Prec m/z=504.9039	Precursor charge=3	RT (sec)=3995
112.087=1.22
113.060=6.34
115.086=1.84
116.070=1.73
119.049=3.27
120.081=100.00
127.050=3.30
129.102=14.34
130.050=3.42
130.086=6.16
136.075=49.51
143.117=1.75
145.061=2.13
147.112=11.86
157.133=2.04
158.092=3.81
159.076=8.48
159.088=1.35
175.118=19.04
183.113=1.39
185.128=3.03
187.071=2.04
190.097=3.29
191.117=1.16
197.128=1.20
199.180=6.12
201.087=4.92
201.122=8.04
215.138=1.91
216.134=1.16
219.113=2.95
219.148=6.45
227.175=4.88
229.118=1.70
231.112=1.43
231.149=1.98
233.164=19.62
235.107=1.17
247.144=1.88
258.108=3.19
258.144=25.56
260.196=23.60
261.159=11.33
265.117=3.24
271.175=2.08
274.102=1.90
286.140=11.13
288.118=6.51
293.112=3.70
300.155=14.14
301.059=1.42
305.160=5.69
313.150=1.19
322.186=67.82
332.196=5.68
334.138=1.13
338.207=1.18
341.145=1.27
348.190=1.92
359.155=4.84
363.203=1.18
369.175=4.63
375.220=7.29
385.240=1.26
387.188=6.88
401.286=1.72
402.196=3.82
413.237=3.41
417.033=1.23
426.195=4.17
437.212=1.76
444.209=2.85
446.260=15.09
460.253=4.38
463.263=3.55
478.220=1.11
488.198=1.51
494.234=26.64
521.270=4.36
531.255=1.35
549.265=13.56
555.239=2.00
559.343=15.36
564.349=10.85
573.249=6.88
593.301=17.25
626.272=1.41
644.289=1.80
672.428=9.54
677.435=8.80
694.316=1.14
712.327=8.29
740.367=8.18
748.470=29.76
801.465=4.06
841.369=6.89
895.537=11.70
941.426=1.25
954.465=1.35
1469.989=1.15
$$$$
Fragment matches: y1 +R = 175.118, y2 +F = 322.186, y3 +D = 437.212, y3(2+) = 219.113, y4 +G = 494.234, y5 +V = 593.301, y6 +F = 740.367, b2 +(+57.02)-DL = 286.140, b3 +T = 387.188, b4 +G = 444.209, b5 +E = 573.249, b6 +A = 644.289, y1-NH3 = 158.092, y2-NH3 = 305.160, b3-H2O = 369.175, b4-H2O = 426.195, b5-H2O = 555.239, b6-H2O = 626.272, a1 = 145.061, a2 = 258.144, internal TG = 159.076, internal GE = 187.071, internal LT-H2O = 197.128, internal EA = 201.087, internal LT = 215.138, internal FV-CO = 219.148, internal FV = 247.144, internal GEA = 258.108, internal TGE = 288.118, internal TGEA = 359.155, immonium R-NH3 = 112.087, immonium F = 120.081
Candidates: {"(+57.02)-DLTGEAEFVGDFR": "possible, 50%", "D(+57.02)LTGEAEFVGDFR": "unlikely, 20%", "something else": "unlikely, 30%"}
Precursor neutral mass: 1511.690 Da

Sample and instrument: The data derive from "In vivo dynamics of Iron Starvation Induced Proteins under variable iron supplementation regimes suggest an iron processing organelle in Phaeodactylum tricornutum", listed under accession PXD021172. Organism(s): Phaeodactylum tricornutum. Experimental condition: material: cells. Digest: trypsin. Analysis was carried out on Q Exactive Plus.